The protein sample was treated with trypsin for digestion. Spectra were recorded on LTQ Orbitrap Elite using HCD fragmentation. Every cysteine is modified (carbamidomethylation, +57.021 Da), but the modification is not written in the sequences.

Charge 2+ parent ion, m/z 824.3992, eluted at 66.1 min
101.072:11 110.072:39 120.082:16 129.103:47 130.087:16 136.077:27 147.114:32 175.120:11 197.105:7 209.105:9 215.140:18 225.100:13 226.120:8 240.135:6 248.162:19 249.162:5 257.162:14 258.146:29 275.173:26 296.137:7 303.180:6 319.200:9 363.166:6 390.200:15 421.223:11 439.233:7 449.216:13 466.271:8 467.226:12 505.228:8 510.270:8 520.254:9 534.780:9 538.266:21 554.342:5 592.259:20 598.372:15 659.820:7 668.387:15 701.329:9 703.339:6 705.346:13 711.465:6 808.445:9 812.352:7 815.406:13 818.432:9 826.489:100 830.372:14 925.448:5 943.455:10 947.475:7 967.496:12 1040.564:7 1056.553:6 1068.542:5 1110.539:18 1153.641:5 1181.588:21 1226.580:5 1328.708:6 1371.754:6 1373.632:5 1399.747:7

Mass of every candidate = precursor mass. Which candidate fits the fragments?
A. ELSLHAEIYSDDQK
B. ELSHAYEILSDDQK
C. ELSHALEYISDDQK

Choice B (ELSHAYEILSDDQK). Ion matches (b and y): 9 for A, 18 for B and 15 for C.

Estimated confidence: confident
Fragment assignments: 147.114 [y1 +K]; 275.173 [y2 +Q]; 390.200 [y3 +D]; 505.228 [y4 +D]; 592.259 [y5 +S]; 705.346 [y6 +L]; 818.432 [y7 +I]; 947.475 [y8 +E]; 1110.539 [y9 +Y]; 659.820 [y11++ +HA]; 703.339 [y12++ +S]; 467.226 [b4]; 538.266 [b5 +A]; 701.329 [b6 +Y]; 830.372 [b7 +E]; 943.455 [b8 +I]; 1056.553 [b9 +L]; 1373.632 [b12 +SDD]; 129.103 [y1-H2O]; 130.087 [y1-NH3]; 257.162 [y2-H2O]; 258.146 [y2-NH3]; 449.216 [b4-H2O]; 520.254 [b5-H2O]; 925.448 [b8-H2O]; 215.140 [a2]; 439.233 [a4]; 510.270 [a5]; 197.105 [internal SH-CO]; 209.105 [internal HA]; 225.100 [internal SH]; 296.137 [internal SHA]; 101.072 [imm. Q]; 110.072 [imm. H]; 136.077 [imm. Y]
Probable co-eluting peptide: RQAVVNPSDTLFATK, charge 2, m/z 823.95; its peaks: 248.162 [y2]; 319.200 [y3]; 466.271 [y4]; 554.342 [b5]; 668.387 [b6]; 967.496 [b9]; 1328.708 [b12]; 1399.747 [b13]